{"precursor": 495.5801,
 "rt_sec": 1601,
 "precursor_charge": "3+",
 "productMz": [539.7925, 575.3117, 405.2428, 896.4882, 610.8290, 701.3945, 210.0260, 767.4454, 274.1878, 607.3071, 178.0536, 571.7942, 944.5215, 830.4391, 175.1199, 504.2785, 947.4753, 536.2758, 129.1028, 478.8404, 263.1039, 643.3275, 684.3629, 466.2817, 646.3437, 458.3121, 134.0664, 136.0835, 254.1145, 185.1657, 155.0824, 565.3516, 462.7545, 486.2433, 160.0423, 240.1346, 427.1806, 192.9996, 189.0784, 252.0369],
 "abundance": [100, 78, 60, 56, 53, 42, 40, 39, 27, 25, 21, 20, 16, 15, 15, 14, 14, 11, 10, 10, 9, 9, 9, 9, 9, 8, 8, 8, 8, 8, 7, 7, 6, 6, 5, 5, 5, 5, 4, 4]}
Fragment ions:
m/z 175.1199: y1
m/z 274.1878: y2
m/z 405.2428: y6(2+)
m/z 462.7545: y7(2+)
m/z 536.2758: y8(2+)
m/z 571.7942: y9(2+)
m/z 607.3071: y10(2+)
m/z 504.2785: y8-CH4SO(2+)
m/z 539.7925: y9-CH4SO(2+)
m/z 575.3117: y10-CH4SO(2+)
m/z 254.1145: b3-H2O
Possible peptides: {"EAAAAM[+15.9949]DLRHEVR": "confident, 99%"}
Elemental formula: C60H101N21O21S
Calculated monoisotopic mass: 1483.7202 Da
Explained intensity: 45%
Bonds covered: 7 of 12
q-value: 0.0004
Source protein: Alpha-1,3/1,6-mannosyltransferase ALG2 (CHLRE_02g095147v5, A0A2K3E1V4)
Species: Chlamydomonas reinhardtii
Observed mass: 1483.718 Da

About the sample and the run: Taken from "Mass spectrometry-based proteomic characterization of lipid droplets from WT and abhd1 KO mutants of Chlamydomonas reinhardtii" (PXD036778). Sample: Chlamydomonas reinhardtii. Experimental condition: material: isolated lipid droplets; treatment: nitrogen starvation; genotype: wild type. enzyme=trypsin. Analysis was carried out on Q Exactive HF.